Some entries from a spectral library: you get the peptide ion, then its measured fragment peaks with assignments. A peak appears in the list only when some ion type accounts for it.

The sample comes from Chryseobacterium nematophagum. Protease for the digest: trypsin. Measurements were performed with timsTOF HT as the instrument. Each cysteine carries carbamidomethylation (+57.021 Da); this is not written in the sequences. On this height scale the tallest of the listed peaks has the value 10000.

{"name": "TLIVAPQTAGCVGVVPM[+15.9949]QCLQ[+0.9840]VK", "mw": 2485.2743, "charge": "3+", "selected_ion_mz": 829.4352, "mass": [328.224, 398.202, 427.293, 470.336, 480.317, 488.306, 498.330, 615.258, 646.267, 648.339, 723.447, 775.309, 776.401, 877.515, 895.525, 923.431, 952.545, 956.486, 1020.486, 1112.581, 1119.554, 1211.645, 1218.620, 1250.661, 1268.669, 1275.645, 1367.736, 1466.809, 1591.764, 1988.964, 2060.002], "relInt": [895, 196, 793, 286, 206, 121, 1175, 271, 132, 141, 126, 425, 379, 260, 428, 299, 201, 1314, 10000, 727, 1989, 222, 198, 137, 1423, 750, 351, 142, 247, 1836, 634], "annotation": ["b3", "internal APQT", "b4", "a5", "b5-H2O", "y4", "b5", "internal PQTAGC", "internal PM[+15.9949]QCL", "y5", "b7", "internal PM[+15.9949]QCLQ[+0.9840]", "y6", "b9-H2O", "b9", "y7", "b10", "y8-CH4SO", "y8", "b11", "y9", "b12", "y10", "b13-H2O", "b13", "y11", "b14", "b15", "y14", "y18", "y19"]}
Reliability: good, 95%

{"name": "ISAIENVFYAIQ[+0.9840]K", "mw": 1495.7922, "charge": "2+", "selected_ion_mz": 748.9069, "mass": [201.123, 272.160, 343.161, 357.179, 382.176, 385.238, 442.266, 456.247, 496.277, 556.787, 623.341, 640.331, 683.847, 739.901, 770.408, 856.448, 857.448, 869.464, 983.519, 1094.534, 1112.569, 1225.655, 1383.713], "relInt": [1531, 3117, 1007, 1145, 1642, 1449, 1462, 1256, 1117, 1007, 5834, 1710, 1090, 1462, 8870, 2773, 2939, 1269, 10000, 1103, 7037, 1917, 3670], "annotation": ["b2", "b3", "internal ENV", "internal IEN", "internal FYA", "b4", "y4-H2O", "internal IENV", "b5-H2O", "y9 2+", "y5", "y11-NH3 2+", "y12-NH3 2+", "precursor-H2O 2+", "y6", "b8-H2O", "b8-NH3", "y7", "y8", "y9-H2O", "y9", "y10", "y12"]}
Reliability: good, 95%

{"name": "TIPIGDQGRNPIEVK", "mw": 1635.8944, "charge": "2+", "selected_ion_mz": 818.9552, "mass": [357.214, 375.220, 585.361, 699.407, 702.877, 768.428, 810.444, 1040.589, 1212.632, 1325.717, 1404.746, 1422.771, 1490.784, 1636.906], "relInt": [134, 175, 264, 130, 216, 117, 152, 186, 385, 142, 920, 7578, 101, 10000], "annotation": ["y3-H2O", "y3", "y5", "y6", "y13-H2O 2+", "y14 2+", "precursor-NH3 2+", "y9", "y11", "y12", "y13-H2O", "y13", "b14", "precursor"]}
Reliability: firm, 99%